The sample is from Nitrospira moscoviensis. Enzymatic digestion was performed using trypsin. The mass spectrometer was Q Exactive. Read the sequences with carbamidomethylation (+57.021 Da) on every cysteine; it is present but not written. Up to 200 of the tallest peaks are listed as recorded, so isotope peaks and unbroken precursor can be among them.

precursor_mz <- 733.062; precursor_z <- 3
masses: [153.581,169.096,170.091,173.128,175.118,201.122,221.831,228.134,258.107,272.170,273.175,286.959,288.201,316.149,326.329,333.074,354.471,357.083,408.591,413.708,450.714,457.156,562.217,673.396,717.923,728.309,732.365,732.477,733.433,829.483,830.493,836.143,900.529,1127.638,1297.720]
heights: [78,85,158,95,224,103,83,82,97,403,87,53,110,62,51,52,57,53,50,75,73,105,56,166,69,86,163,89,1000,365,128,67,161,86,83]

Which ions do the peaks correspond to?
175.118 y_1 +R, 288.201 y_2 +L, 673.396 y_6, 829.483 y_8 +GV, 900.529 y_9 +A, 1127.638 y_11 +NL, 201.122 b_2 +LS, 316.149 b_3 +D, 450.714 b_8++, 173.128 a_2, 228.134 int. NL, 830.493 y_8 isotope

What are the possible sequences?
{"LSDAQTFHAVNLAGVSNIALR": "99%"}

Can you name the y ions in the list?
y1, y2, y6, y8, y9 and y11.

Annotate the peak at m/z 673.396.
m/z 673.396 is identified as y_6, representing the last 6 residues (SNIALR), charge 1+.